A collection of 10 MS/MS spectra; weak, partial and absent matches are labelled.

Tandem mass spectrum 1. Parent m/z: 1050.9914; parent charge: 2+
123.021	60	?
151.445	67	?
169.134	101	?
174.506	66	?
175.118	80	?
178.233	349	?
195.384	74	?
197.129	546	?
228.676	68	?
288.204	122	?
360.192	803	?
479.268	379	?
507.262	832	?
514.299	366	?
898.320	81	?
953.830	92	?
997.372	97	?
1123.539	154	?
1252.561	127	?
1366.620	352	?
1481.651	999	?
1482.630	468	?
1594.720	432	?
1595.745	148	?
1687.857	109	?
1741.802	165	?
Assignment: unknown

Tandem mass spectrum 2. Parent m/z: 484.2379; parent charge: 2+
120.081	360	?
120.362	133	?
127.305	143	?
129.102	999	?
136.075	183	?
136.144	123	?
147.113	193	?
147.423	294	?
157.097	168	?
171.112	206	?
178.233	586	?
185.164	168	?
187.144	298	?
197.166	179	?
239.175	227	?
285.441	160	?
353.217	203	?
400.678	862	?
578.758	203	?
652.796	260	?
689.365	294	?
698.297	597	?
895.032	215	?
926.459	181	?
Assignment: none found

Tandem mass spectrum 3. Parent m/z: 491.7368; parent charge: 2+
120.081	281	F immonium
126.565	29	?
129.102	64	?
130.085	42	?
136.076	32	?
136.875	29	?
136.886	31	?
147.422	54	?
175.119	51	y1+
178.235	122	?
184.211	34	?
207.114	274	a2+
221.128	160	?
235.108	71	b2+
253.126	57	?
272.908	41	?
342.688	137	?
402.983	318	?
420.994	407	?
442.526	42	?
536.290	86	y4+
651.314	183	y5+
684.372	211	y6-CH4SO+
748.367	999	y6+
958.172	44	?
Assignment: FSPDTM(ox)IR
How sure: 0.80

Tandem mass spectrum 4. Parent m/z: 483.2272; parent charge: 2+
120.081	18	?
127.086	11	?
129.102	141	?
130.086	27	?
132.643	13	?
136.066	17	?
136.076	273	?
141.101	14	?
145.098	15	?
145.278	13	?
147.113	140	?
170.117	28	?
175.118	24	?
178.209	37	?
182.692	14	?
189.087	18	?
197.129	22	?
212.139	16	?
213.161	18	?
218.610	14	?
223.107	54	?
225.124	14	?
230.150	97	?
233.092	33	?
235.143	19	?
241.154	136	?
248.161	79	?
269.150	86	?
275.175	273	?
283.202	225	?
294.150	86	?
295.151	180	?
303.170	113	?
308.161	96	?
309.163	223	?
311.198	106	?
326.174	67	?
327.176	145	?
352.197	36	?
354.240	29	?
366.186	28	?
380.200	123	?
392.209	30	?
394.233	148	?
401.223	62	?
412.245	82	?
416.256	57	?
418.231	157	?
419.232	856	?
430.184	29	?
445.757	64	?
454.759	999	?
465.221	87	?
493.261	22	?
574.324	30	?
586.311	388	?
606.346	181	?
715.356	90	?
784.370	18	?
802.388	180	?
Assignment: not identified

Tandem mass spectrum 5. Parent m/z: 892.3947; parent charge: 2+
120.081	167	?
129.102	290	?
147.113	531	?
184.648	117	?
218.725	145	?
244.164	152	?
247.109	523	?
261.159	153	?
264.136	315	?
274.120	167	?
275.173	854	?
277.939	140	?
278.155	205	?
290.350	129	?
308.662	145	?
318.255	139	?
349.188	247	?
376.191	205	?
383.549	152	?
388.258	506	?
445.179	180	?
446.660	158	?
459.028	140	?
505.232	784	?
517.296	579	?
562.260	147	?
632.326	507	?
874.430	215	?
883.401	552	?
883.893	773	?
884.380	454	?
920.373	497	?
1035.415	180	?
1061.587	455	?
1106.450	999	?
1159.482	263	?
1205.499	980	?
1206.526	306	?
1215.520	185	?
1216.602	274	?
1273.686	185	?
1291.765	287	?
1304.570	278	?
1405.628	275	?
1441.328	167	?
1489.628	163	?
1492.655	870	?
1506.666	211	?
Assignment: unidentified

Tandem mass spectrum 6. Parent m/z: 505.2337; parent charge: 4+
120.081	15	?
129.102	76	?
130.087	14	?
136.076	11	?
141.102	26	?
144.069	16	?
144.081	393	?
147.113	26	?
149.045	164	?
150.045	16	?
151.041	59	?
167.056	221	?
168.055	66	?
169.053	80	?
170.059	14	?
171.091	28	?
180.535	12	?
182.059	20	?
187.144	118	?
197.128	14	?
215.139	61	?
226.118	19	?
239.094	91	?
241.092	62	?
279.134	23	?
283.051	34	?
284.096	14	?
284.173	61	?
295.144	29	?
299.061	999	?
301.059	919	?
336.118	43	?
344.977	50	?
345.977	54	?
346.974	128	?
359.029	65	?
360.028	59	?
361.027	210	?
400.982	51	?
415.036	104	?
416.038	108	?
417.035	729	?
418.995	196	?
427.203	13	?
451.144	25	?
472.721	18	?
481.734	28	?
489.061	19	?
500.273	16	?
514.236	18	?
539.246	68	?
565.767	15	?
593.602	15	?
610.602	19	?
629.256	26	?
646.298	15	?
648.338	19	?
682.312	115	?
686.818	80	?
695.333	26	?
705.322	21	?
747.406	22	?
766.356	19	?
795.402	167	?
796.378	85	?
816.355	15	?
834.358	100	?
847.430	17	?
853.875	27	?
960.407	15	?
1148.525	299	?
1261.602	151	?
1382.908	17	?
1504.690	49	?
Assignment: unidentified

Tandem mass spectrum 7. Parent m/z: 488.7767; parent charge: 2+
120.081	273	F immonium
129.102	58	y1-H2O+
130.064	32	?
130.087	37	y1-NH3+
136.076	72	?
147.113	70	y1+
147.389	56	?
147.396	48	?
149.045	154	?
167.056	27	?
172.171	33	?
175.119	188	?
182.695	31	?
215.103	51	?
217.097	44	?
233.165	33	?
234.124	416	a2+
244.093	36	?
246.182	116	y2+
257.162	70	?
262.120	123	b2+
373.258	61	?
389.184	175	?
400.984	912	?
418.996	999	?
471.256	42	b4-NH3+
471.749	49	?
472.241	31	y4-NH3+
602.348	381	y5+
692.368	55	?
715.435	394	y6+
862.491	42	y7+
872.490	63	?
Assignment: NFLLNEVK
How sure: 0.90

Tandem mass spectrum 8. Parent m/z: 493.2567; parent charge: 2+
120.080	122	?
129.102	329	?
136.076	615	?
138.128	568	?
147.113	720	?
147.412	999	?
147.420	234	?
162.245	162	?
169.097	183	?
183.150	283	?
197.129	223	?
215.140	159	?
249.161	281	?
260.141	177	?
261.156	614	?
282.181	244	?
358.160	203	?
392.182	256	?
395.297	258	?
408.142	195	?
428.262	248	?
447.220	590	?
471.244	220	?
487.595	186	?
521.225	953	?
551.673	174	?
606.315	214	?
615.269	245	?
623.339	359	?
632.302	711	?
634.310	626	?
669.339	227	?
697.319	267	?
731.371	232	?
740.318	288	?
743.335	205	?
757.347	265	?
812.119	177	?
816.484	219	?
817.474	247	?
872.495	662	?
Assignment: not identified

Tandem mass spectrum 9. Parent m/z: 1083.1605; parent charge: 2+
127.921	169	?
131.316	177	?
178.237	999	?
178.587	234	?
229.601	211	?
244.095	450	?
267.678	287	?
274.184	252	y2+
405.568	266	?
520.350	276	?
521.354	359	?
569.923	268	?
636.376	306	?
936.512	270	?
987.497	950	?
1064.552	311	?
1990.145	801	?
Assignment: IMKM(ox)VPNIIIVRLRPTVR
How sure: 0.30
Runners-up: IM(ox)KMVPNIIIVRLRPTVR (confidence 0.25)

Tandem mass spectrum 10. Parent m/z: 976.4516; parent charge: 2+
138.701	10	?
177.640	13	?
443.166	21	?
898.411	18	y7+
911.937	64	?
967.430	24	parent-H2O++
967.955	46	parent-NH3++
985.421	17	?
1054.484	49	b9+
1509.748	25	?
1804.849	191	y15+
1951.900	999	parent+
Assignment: M(ox)AQELTHLNPHWSDEK
How sure: 0.55

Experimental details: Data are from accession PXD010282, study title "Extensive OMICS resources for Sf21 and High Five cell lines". Species listed for the study: Spodoptera frugiperda and Trichoplusia ni. The protein sample was treated with trypsin for digestion. Peaks come from MaxQuant's processed lists, in which most multiply charged fragments are given as 1+.